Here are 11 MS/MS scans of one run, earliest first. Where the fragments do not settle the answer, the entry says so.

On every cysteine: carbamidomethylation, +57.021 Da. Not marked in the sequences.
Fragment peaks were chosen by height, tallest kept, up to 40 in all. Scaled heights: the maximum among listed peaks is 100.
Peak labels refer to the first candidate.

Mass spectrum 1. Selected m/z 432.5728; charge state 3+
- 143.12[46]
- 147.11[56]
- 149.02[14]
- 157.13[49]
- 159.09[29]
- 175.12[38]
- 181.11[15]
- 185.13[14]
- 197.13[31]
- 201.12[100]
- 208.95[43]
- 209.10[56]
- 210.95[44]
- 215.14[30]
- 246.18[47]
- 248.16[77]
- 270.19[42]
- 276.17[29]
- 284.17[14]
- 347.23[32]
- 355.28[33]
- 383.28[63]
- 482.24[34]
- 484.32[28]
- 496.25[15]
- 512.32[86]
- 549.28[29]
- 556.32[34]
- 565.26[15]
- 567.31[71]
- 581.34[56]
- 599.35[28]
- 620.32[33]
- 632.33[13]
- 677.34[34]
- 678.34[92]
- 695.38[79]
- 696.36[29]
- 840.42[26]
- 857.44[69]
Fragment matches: y_6-H2O (678.34) | b_4 (512.32) | y_2 (248.16) | y_5 (567.31) | b_3 (383.28) | y_1 (147.11) | b_5-H2O (581.34) | b_2 (270.19) | a_3 (355.28) | y_3 (347.23) | y_6 (696.36) | a_4 (484.32) | b_5 (599.35)
Best candidate: RILESEGYVTK via the M+1 peak - 99%
Molecular formula: C57H95N15O19
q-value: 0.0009
Order not shown by the fragments: R1-I2, G7-Y8

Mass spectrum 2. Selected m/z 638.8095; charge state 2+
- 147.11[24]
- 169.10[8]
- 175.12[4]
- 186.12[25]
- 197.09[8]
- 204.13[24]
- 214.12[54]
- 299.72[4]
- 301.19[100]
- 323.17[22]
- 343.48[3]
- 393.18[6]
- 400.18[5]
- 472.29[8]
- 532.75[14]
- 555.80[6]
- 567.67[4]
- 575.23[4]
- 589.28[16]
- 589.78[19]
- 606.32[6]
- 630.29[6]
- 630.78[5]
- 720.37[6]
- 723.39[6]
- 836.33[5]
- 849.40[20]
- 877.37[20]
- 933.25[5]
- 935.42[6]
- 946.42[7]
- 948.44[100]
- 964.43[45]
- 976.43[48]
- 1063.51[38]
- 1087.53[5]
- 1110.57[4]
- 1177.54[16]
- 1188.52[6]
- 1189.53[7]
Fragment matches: none made
Best candidate: no confident match

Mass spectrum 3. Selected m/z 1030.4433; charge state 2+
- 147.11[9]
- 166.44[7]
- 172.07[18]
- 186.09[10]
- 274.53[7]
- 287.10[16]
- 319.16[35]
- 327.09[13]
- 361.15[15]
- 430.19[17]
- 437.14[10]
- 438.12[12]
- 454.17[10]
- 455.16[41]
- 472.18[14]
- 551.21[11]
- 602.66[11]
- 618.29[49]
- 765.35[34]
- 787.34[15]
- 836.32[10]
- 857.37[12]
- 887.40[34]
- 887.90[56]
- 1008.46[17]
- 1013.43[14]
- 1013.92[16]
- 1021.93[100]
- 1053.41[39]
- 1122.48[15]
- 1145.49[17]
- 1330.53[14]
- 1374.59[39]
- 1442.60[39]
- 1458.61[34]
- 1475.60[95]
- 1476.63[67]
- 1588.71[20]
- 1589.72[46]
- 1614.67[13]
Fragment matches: precursor-NH3++ (1021.93) | y_16++ isotope (887.90) | y_6 (618.29) | b_5-NH3 (455.16) | y_12 (1374.59) | b_13 (1442.60) | b_10 (1053.41) | y_3 (319.16) | y_13-NH3 (1458.61) | y_16++ (887.40) | y_7 (765.35) | y_14 (1588.71) | b_2 (172.07) | y_4-NH3 (430.19) | b_3 (287.10) | b_5 (472.18) | b_4-NH3 (327.09) | b_5-H2O (454.17) | internal GQ (186.09) | y_1 (147.11)
Best candidate: NGDGQITTEDELFGNQGDK plus a sodium ion in place of a proton (+21.982 Da), site not determined - 90%

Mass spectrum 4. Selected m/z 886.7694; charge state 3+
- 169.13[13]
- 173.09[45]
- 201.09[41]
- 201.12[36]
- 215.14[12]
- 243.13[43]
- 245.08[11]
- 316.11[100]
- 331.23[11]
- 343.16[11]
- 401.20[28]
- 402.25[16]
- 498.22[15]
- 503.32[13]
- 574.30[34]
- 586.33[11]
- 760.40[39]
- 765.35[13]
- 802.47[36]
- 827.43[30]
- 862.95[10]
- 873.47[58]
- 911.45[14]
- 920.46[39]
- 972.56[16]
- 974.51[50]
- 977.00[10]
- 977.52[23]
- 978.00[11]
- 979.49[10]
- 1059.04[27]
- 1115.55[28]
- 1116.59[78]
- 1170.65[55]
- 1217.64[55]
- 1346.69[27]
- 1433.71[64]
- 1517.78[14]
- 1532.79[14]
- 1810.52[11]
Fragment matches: b_3 (316.11) | y_12 (1170.65) | y_10 (974.51) | a_2 (173.09) | internal LE (243.13) | b_2 (201.09) | y_19++ (920.46) | y_8 (802.47) | y_17++ (827.43) | internal GLET (401.20) | y_22++ (1115.55) | y_19-H2O++ (911.45) | y_5 (503.32) | internal LE-CO (215.14) | y_3 (331.23) | internal ED (245.08) | internal DIN (343.16) | y_18++ (862.95) | y_20++ (977.00)
Best candidate: AEDINYIN(deam)AHGTSTPVGDGLETAAIK - 85%; or something else - 15%
Molecular formula: C114H180N30O43
Error: +1.6 ppm
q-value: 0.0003
Order not shown by the fragments: A1-E2, N5-Y6, H10-T14, P15-V16, G17-D18, G19-E21, T22-A23, A24-K26

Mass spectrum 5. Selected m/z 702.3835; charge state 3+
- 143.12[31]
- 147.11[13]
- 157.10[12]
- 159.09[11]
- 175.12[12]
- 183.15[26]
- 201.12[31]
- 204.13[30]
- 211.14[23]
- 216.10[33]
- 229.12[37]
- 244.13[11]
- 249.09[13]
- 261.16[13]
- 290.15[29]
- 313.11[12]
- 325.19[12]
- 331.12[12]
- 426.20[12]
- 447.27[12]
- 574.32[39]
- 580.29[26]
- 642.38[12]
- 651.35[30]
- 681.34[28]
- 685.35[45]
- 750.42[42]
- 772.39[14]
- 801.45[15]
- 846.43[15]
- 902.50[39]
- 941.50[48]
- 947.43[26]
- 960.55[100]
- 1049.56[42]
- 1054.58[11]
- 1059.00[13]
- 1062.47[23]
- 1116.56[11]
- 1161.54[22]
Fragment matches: b_9 (941.50) | y_7-NH3 (685.35) | y_10 (1049.56) | y_9 (902.50) | y_6 (574.32) | y_2 (204.13) | y_8 (801.45) | y_1 (147.11) | b_6 (642.38) | b_10 (1054.58) | b_2 (244.13)
Best candidate: KDLLTANGQIFTVQGEAIGK via the M+2 peak - 75%; or KDLLTAN(deam)GQIFTVQGEAIGK via the M+1 peak - 10%
Either deamidation, or the instrument picked a heavier isotope.

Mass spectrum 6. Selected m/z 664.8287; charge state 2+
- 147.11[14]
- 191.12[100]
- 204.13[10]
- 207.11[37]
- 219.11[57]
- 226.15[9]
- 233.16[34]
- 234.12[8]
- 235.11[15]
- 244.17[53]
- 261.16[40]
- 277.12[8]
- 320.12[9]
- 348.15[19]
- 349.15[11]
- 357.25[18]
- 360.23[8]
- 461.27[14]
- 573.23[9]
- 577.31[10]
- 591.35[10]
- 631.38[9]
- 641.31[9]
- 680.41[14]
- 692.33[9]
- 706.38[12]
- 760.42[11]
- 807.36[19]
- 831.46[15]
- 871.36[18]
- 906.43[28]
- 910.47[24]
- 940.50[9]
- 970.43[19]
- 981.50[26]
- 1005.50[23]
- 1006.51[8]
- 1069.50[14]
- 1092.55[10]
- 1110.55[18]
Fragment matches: a_2 (191.12) | b_2 (219.11) | y_2 (244.17) | internal AY-CO (207.11) | y_9 (981.50) | y_8 (910.47) | b_3 (348.15) | y_3 (357.25) | y_10 (1110.55) | internal AY (235.11) | y_1 (147.11) | y_6 (706.38) | y_5 (591.35) | y_2-H2O (226.15) | internal GFD (320.12) | internal FE (277.12)
Best candidate: AFEAGFDAYLPK - 99%
Molecular formula: C64H89N13O18
Error: -1.5 ppm
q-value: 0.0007
Order not shown by the fragments: A1-F2, G5-F6, A8-Y9

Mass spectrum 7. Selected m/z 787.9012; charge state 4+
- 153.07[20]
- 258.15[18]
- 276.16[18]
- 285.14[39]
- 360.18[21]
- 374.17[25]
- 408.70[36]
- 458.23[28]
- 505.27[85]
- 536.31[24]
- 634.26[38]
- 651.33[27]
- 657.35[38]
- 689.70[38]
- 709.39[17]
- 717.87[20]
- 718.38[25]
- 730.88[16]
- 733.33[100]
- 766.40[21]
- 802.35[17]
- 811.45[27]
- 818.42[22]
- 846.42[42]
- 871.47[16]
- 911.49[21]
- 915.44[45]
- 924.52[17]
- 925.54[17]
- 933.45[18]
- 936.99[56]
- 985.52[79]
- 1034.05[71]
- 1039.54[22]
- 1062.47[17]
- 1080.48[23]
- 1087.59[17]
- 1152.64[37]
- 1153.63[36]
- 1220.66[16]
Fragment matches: b_6 (733.33) | internal YEVI (505.27) | y_18++ (985.52) | y_19++ (1034.05) | y_17++ (936.99) | b_8-H2O (915.44) | b_7 (846.42) | b_2 (285.14) | y_19+++ (689.70) | y_18+++ (657.35) | b_5 (634.26) | y_9 (1152.64) | y_5 (651.33) | y_4 (536.31) | b_9 (1080.48) | y_8 (1039.54) | a_7 (818.42) | y_7 (911.49) | y_2-H2O (258.15) | b_8 (933.45) | y_2 (276.16) | b_9-H2O (1062.47)
Best candidate: FHGYEVISM(ox)PPPSSGGVHVIQFLDFLEK via the M+2 peak - 99%
Molecular formula: C147H216N34O41S
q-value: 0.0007
Order not shown by the fragments: F1-H2, G3-E5, P12-V19, F22-L23, F25-L26, E27-K28

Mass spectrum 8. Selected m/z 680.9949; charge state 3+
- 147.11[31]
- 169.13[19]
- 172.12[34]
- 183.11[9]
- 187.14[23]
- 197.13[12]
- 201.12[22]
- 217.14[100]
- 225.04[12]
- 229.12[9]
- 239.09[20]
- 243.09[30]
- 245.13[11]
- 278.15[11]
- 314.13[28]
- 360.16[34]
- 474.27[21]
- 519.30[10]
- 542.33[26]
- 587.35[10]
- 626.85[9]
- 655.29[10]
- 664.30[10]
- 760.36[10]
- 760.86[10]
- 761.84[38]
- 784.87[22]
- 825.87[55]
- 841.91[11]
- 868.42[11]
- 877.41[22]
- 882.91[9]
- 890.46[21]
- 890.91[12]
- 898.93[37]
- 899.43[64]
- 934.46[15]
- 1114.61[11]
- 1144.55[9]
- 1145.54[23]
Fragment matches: a_2 (217.14) | y_15++ isotope (899.43) | y_15++ (898.93) | b_3 (360.16) | y_1 (147.11) | y_13++ (784.87) | b_2 (245.13) | y_2 (278.15) | y_4 (519.30) | y_11-NH3++ (655.29)
Best candidate: MLDILEPTQQTVDQLMK with a calcium ion in place of two protons (+37.947 Da); the site is not settled - 40%; or something else - 60%

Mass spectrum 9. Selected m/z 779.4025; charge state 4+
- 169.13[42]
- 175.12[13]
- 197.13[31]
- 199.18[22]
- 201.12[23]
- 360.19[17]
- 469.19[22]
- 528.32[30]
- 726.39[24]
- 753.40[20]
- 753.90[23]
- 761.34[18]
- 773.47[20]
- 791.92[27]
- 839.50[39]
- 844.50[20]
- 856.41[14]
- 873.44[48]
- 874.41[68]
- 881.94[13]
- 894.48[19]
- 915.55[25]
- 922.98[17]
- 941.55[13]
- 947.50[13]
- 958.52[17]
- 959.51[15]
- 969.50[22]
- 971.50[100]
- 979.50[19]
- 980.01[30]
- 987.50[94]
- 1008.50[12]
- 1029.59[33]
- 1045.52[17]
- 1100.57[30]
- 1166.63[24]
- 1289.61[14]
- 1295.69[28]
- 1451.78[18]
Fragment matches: none made
Best candidate: no reliable match

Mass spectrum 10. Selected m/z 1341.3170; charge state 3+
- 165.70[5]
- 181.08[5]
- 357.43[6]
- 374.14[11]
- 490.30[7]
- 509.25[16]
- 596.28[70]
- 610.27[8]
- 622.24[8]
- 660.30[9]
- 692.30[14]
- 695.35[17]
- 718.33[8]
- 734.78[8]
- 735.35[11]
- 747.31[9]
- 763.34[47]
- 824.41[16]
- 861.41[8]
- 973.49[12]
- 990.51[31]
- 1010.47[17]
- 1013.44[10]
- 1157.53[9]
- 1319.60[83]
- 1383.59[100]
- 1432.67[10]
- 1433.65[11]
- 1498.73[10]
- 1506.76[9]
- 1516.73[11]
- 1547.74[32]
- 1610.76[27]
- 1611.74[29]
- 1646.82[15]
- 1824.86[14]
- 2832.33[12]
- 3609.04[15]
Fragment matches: y_11 (1383.59) | y_11-CH4SO (1319.60) | y_5 (596.28) | b_7-NH3 (763.34) | b_9 (990.51) | y_6 (695.35) | y_8 (1010.47) | y_4 (509.25) | b_17 (1646.82) | y_15 (1824.86) | y_11++ (692.30) | b_9-NH3 (973.49) | b_5 (610.27)
Best candidate: AFNNYGLPIPTATGGATQSGYLTLNLPEM(ox)WEVSGYNR via the M+3 peak - 90%
Molecular formula: C180H268N46O57S
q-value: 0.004
Order not shown by the fragments: A1-Y5, G6-I9, P10-T17, Q18-L22, T23-L26, P27-M29, W30-E31, G34-R37

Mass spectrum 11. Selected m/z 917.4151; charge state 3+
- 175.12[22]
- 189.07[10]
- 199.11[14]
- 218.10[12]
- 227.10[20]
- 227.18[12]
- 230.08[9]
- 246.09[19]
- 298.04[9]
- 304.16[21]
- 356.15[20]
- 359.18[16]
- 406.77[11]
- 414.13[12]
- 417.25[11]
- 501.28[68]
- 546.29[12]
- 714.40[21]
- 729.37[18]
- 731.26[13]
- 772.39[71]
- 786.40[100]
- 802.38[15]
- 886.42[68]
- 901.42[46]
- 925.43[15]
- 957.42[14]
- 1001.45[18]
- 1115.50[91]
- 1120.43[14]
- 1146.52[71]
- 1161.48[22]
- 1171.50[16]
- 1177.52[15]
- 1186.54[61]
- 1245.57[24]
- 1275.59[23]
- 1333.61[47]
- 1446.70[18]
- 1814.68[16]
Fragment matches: y_9 (1115.50) | y_6 (772.39) | y_7 (886.42) | y_10 (1186.54) | y_11 (1333.61) | y_1 (175.12) | y_2 (304.16) | internal PE (227.10) | internal PEE (356.15) | y_12 (1446.70) | y_8 (1001.45) | internal PE-CO (199.11) | internal PEEEMD (731.26) | internal LL (227.18) | y_4 (546.29) | y_3 (417.25) | b_2 (189.07) | internal ND (230.08)
Best candidate: GMSPEEEMDLLALFANDNPEELER via the M+1 peak - 99%
Molecular formula: C116H181N29O44S2
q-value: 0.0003
Order not shown by the fragments: G1-M2, S3-A12, P19-E20

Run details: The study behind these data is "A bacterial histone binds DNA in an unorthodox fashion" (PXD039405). The sample: organism: Bdellovibrio bacteriovorus; material: cells; extract: whole cell extract; method: Q Exactive, HCD, 120 min gradient. The digestion used trypsin. Fragmentation mode: HCD.